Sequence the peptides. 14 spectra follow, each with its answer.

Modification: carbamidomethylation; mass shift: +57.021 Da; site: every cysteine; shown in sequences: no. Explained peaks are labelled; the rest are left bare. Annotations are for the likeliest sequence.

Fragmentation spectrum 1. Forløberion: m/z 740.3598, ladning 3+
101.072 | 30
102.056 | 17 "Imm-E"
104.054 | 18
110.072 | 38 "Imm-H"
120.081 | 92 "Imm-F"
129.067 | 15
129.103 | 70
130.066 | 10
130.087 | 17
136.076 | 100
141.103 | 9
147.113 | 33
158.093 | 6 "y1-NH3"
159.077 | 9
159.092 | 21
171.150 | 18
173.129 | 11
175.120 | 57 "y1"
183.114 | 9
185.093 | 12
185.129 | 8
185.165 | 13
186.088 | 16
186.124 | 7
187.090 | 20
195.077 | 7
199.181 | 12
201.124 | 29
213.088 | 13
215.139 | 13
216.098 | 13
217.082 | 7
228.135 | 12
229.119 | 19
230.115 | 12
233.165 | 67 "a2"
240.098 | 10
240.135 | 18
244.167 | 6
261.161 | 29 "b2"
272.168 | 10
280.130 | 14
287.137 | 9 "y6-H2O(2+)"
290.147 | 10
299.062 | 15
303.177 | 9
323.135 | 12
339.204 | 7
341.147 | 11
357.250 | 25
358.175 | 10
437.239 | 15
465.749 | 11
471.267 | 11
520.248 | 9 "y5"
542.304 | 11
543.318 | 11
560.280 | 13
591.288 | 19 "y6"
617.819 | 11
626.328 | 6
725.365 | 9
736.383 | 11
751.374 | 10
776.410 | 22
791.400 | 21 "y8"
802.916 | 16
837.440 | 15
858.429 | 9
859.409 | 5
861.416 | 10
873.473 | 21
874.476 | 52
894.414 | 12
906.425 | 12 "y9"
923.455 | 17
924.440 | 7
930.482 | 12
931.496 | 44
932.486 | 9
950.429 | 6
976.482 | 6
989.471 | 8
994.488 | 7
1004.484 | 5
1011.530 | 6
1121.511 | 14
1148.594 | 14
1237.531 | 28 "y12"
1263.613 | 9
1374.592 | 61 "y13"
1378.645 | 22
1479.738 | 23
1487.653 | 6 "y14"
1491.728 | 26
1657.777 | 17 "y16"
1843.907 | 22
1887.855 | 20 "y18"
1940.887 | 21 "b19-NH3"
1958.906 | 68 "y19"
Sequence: LFATEGLIHSDEDSIANSGSR
Conf.: near certain

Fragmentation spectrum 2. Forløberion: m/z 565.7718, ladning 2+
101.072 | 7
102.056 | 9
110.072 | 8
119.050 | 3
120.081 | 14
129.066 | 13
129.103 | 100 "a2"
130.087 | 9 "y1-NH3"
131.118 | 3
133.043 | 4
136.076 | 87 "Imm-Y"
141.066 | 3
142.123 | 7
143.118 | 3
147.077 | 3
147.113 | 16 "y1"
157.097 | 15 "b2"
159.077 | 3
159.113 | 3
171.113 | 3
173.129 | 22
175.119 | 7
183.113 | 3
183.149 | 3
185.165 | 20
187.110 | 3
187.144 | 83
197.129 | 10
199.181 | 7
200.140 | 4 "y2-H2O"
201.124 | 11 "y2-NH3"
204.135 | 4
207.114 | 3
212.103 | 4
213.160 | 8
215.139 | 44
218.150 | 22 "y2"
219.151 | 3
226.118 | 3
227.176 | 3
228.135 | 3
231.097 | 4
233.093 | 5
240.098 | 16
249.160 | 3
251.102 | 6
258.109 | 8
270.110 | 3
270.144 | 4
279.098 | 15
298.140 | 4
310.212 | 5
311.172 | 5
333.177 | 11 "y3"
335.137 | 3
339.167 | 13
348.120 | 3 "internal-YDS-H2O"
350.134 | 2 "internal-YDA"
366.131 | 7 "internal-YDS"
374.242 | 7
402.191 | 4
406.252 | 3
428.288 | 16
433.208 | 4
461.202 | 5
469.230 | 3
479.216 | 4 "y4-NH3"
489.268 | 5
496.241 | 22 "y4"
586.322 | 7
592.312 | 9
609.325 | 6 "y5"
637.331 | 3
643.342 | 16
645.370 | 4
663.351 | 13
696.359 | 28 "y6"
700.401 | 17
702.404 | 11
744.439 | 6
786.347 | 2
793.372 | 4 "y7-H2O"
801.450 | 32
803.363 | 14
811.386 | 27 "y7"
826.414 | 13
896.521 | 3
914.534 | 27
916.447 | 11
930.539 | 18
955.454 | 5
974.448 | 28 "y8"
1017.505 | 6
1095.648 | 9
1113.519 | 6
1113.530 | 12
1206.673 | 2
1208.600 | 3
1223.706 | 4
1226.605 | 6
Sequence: GVYDSIYDAK
Conf.: near certain

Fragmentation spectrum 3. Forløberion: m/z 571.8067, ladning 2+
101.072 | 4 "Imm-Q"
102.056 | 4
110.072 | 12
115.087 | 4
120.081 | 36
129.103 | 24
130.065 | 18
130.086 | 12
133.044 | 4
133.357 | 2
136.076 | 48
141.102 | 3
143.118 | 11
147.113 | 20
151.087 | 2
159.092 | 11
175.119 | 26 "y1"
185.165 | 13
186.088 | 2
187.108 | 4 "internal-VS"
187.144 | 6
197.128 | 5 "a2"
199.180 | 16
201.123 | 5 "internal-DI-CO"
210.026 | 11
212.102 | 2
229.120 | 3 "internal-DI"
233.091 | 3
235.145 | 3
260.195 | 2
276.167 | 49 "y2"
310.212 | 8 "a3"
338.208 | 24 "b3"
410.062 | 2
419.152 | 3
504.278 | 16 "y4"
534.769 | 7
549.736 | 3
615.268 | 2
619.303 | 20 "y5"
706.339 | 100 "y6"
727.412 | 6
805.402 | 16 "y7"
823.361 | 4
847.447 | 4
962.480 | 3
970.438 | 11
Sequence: (-17.03)-QLLVSDIDTR
Conf.: near certain

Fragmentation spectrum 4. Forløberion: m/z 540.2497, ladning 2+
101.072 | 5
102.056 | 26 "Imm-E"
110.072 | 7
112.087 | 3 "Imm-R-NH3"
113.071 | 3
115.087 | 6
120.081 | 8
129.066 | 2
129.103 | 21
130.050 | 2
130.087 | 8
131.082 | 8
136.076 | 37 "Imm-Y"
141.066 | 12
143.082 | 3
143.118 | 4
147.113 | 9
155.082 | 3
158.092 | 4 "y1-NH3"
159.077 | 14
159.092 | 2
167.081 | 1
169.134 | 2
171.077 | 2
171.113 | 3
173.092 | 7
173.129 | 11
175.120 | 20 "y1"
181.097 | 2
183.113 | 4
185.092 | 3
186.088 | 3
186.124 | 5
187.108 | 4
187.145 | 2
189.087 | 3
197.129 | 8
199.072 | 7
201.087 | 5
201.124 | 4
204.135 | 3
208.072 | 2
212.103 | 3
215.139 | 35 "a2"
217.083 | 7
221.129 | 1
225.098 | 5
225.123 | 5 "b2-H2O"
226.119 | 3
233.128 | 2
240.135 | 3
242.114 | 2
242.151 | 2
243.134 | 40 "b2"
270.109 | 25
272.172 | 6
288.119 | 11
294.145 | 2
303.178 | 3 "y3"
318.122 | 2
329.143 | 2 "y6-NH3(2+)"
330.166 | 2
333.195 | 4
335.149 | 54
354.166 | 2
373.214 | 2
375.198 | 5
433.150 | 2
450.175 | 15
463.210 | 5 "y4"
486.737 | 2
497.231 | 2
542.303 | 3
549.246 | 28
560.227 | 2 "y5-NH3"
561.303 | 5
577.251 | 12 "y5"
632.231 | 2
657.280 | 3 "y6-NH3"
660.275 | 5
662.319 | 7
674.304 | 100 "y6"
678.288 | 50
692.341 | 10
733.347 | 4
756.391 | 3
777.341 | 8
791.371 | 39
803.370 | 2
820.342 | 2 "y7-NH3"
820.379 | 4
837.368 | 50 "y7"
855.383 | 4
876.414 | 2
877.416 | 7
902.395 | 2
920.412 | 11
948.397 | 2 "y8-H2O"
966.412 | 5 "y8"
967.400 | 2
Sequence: LEYPNCGAR
Conf.: near certain

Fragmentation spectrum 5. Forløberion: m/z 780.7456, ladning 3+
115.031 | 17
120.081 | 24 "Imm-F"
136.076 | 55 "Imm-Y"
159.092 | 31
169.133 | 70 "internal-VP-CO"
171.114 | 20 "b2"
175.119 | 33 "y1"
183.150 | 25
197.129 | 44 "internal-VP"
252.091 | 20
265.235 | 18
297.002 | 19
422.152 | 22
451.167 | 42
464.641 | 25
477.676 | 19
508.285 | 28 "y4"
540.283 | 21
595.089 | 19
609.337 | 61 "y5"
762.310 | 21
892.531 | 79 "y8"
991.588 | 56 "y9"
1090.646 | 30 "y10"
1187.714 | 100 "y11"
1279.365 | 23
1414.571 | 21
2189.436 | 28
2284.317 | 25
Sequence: AVYEEFNNSVPVVGLLTAYVR
Conf.: very likely

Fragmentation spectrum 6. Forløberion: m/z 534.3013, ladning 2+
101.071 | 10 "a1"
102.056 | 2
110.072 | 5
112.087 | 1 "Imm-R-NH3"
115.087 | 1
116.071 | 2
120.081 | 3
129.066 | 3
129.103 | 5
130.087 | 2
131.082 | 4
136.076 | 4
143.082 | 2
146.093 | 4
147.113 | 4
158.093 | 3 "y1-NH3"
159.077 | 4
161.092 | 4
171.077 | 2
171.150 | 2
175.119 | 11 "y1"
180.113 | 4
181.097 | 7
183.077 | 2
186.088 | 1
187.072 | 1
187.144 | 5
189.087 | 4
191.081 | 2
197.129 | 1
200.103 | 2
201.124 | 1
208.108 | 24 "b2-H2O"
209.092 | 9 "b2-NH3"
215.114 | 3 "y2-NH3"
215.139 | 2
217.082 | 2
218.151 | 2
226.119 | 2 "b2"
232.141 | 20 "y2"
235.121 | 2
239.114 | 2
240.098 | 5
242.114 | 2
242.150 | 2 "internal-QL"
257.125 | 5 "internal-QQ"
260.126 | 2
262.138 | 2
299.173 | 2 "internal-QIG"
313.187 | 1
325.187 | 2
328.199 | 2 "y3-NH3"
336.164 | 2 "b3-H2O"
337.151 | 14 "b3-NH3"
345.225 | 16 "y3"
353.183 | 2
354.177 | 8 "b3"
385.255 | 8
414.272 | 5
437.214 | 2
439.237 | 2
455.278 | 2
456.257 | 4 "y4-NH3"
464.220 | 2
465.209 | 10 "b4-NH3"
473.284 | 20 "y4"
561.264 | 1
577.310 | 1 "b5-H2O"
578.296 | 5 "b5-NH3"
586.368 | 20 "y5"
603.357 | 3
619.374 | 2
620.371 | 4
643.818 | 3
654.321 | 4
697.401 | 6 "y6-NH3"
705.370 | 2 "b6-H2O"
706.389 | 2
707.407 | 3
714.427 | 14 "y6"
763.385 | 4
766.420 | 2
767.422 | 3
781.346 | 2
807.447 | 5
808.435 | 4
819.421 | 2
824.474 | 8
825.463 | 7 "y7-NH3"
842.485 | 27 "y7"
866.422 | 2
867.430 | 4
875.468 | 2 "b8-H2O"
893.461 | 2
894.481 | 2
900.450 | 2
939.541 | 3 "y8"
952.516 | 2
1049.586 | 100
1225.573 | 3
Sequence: QPQQLQIGR
Conf.: near certain

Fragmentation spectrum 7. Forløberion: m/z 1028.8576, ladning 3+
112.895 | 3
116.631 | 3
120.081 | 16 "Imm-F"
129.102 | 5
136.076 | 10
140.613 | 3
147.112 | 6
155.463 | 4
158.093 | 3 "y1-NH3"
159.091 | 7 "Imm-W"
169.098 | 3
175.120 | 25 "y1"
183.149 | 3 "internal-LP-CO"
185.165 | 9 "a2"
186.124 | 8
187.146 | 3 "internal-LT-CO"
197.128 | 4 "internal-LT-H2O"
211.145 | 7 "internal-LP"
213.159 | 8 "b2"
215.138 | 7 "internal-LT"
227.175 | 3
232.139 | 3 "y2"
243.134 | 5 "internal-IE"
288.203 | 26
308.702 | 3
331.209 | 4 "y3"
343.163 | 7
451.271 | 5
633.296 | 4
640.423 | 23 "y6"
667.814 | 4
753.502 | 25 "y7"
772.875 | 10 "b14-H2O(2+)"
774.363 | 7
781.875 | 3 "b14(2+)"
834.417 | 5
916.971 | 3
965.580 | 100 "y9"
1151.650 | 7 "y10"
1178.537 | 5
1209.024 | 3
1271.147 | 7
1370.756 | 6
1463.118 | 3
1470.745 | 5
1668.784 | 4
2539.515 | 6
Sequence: VLTGPEFDRIDM(+15.99)ATIEEWPDLPLVVGR
Conf.: very likely

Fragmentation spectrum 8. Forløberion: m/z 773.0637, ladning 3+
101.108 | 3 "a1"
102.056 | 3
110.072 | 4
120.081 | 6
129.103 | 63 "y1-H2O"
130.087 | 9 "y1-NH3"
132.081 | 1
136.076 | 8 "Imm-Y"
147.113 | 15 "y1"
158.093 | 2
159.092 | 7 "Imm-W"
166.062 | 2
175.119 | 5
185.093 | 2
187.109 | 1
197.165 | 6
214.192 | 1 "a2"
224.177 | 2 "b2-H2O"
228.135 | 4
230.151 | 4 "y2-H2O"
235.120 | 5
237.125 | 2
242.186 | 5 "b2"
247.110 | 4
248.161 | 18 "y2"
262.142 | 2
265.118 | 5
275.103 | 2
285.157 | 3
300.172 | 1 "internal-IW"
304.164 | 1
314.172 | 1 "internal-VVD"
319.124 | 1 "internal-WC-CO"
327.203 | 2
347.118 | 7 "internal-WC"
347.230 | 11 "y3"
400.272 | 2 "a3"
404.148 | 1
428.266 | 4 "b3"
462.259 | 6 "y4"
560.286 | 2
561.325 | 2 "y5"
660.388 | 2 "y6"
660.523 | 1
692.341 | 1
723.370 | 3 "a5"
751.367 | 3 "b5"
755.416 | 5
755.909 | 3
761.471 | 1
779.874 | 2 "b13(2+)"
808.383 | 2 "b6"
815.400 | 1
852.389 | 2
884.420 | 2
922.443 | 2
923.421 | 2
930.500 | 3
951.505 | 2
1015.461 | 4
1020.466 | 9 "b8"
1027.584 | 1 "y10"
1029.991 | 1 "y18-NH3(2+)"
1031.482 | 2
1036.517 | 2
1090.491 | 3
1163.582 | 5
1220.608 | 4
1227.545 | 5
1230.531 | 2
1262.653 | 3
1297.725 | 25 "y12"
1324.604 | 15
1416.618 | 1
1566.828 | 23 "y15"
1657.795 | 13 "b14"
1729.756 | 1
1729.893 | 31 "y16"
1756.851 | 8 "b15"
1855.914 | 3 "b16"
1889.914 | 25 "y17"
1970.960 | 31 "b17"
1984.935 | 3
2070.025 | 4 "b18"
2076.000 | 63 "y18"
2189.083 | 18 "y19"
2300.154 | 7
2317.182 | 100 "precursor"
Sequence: KIWCYGPDNRGPNVVVDVTK
Conf.: near certain

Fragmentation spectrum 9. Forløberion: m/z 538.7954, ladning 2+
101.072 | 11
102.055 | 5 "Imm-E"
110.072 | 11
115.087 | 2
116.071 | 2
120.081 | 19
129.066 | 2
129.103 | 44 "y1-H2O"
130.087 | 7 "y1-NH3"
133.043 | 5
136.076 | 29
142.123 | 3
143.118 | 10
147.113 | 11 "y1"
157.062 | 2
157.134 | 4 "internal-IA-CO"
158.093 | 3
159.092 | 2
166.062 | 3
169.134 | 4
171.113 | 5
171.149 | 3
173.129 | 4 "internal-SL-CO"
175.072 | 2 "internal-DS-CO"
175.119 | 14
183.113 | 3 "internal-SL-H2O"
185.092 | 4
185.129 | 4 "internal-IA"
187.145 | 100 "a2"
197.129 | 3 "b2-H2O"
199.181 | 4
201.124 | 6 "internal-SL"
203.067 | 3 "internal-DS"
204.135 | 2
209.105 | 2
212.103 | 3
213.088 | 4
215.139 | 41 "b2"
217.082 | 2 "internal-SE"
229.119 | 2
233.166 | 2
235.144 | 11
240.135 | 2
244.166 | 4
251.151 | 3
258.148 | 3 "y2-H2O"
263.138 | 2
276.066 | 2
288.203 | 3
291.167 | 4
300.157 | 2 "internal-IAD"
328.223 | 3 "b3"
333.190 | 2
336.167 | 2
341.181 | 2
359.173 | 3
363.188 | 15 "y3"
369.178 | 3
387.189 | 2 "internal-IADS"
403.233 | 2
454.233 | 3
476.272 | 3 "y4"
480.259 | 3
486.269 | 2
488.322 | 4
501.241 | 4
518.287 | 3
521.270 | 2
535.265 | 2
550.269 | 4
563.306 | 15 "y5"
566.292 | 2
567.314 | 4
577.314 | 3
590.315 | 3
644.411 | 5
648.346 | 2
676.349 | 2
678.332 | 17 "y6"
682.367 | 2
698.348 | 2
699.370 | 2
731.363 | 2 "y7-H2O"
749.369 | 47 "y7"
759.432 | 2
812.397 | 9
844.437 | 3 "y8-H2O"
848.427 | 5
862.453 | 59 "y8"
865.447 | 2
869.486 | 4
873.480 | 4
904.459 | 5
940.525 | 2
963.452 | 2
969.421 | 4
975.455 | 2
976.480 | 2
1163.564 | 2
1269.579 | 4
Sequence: TLIADSLSEK
Conf.: near certain

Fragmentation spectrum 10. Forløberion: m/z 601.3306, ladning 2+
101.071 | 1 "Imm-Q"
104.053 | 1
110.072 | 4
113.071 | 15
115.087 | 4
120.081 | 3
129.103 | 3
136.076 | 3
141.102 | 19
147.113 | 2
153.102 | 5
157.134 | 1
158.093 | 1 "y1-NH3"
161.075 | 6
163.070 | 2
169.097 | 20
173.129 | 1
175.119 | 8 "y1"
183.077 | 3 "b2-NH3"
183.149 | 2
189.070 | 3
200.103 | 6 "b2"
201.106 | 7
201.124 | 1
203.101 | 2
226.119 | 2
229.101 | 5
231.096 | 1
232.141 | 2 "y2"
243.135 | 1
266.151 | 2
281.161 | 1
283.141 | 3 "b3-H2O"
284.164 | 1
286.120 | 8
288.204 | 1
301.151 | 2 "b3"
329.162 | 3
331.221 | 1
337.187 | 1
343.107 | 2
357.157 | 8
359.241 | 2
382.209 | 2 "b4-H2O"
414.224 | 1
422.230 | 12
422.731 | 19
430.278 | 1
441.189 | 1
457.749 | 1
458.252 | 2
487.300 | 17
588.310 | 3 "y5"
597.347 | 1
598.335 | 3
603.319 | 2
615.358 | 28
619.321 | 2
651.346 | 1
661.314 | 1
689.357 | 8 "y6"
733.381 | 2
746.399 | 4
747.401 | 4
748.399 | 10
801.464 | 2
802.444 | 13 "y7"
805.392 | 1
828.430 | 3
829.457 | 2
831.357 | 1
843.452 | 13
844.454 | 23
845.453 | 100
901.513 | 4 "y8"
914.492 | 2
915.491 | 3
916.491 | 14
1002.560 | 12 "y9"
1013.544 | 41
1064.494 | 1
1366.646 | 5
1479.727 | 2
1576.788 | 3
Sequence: AQTVLTNLEGR
Conf.: very likely

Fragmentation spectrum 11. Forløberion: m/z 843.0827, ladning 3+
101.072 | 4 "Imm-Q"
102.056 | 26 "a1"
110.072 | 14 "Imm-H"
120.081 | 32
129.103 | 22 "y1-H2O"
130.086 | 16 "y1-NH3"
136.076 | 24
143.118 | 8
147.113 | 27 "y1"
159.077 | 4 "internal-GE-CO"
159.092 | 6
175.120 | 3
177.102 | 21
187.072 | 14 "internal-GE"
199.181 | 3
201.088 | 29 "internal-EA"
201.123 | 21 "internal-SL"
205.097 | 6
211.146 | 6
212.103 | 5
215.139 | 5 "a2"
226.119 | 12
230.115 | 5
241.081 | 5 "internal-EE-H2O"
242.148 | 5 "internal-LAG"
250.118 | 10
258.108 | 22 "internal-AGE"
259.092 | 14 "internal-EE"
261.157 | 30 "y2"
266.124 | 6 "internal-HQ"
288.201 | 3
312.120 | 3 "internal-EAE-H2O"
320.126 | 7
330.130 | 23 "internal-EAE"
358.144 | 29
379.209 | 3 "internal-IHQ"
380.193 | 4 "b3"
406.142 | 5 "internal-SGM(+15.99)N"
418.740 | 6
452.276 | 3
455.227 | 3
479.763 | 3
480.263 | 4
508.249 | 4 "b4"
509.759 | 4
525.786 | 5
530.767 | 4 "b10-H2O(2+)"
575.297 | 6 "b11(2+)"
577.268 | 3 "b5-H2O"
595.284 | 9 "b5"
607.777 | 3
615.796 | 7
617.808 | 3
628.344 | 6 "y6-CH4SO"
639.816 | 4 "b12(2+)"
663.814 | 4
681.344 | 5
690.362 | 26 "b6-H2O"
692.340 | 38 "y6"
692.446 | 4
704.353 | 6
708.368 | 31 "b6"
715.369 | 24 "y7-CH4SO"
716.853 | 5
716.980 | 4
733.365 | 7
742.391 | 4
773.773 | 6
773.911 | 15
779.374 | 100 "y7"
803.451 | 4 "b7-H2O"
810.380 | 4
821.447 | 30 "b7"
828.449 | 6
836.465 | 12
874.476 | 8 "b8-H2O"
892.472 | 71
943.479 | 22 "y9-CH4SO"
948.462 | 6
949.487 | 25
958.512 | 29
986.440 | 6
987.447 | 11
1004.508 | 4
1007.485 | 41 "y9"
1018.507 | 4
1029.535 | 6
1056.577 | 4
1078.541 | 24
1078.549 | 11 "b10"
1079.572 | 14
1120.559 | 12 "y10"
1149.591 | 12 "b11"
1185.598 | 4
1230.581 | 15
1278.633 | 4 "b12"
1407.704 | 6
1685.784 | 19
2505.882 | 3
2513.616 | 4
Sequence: EIHQSLLAGEAEELDISGM(+15.99)NINK
Conf.: near certain

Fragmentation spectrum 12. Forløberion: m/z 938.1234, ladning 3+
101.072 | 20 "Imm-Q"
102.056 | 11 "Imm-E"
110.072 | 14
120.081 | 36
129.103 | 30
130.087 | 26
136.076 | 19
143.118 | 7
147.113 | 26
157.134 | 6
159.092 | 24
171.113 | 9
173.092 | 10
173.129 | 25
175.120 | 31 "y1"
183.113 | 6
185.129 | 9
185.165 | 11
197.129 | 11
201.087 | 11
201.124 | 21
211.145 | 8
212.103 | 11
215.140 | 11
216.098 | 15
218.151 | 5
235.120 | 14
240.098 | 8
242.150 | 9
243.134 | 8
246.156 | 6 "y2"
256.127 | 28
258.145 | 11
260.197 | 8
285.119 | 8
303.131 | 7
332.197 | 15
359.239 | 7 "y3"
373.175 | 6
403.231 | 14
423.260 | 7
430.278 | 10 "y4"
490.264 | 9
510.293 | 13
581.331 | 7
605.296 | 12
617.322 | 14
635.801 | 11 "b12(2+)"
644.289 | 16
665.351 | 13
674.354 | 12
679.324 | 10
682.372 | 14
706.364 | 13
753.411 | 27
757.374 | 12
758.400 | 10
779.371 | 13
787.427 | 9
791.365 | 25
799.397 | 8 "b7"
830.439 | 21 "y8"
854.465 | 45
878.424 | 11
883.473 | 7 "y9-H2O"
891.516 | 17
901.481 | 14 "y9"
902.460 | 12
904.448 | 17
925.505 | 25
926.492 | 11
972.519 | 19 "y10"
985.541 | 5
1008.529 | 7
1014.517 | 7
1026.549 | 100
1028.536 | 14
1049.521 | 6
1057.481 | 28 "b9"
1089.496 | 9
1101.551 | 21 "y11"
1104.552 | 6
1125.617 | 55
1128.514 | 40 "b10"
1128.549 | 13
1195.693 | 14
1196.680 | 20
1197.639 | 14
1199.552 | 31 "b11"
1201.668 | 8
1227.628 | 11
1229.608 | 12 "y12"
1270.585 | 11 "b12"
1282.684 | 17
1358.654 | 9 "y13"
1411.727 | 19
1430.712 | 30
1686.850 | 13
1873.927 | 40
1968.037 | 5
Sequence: REEELAAEEAAALAEQEAAEEAAALAR
Conf.: near certain

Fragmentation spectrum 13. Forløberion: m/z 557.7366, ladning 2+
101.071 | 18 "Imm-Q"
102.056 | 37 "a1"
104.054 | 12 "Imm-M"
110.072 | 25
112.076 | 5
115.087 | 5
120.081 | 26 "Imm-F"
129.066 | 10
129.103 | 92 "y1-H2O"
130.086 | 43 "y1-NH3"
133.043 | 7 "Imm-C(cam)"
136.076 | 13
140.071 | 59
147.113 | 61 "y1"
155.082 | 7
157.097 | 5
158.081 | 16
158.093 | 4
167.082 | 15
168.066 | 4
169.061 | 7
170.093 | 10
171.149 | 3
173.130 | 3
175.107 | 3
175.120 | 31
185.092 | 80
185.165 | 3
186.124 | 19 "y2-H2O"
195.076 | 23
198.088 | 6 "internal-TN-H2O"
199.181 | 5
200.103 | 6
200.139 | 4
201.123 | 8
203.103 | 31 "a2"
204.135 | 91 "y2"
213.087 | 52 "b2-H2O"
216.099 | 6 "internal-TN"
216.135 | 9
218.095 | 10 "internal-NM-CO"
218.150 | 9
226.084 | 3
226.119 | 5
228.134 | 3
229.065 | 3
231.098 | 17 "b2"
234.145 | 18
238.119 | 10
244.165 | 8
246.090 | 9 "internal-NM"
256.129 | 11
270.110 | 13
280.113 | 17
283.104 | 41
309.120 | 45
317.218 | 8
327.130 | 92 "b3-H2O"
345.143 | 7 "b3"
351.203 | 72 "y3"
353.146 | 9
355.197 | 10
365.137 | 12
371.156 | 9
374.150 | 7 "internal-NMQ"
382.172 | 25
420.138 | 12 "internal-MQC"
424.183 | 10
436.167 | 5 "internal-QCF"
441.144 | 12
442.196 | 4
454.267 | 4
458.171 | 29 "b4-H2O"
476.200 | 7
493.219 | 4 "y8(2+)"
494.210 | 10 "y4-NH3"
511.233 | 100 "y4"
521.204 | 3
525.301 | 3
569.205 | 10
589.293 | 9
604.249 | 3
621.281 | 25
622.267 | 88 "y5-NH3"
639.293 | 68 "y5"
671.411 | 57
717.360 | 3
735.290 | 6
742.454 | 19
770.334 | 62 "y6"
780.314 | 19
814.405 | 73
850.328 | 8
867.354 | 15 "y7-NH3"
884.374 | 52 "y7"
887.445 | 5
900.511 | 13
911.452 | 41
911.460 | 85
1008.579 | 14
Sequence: ETNMQCFGK
Conf.: near certain

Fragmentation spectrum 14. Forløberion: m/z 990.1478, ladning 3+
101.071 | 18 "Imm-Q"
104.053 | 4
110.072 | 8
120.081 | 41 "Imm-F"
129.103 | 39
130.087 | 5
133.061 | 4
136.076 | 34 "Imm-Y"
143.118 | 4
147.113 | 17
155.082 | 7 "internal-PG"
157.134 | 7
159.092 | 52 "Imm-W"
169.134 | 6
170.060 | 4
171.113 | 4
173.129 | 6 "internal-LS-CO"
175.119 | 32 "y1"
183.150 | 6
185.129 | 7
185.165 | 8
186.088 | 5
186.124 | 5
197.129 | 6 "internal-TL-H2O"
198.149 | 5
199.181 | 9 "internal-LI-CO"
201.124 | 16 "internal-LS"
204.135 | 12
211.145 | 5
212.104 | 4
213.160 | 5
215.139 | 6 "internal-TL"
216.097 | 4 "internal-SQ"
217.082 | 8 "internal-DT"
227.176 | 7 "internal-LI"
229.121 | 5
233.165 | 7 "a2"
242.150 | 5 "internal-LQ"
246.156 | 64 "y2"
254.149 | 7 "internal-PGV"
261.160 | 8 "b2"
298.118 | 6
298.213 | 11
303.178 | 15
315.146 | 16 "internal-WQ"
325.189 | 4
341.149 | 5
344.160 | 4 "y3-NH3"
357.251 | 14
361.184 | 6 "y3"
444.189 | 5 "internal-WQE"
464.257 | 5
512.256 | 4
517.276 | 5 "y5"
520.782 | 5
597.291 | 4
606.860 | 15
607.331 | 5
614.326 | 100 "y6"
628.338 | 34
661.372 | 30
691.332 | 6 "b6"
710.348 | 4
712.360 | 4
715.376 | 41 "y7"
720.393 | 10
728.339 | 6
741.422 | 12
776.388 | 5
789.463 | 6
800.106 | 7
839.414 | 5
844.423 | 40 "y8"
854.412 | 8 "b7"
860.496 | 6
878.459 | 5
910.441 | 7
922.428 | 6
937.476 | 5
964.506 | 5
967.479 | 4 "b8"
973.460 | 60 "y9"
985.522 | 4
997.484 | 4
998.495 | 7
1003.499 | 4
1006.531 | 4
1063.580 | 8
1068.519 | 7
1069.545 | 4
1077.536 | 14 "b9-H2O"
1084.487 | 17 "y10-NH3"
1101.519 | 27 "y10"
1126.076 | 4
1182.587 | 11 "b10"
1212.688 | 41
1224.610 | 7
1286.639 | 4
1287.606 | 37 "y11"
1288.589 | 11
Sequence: FLSSQQYLQSGDTLIWQEETPGVDAR
Conf.: near certain

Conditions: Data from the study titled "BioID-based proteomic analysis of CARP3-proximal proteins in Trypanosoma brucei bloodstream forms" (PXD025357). The sample comes from Trypanosoma brucei. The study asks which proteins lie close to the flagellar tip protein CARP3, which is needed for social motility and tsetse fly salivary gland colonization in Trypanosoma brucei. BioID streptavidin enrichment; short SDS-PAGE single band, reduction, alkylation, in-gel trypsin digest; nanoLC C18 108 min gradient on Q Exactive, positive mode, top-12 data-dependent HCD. Peptides were produced with trypsin as the protease. Spectra were acquired on Q Exactive. Peaks come from MaxQuant's processed lists, in which most multiply charged fragments are given as 1+.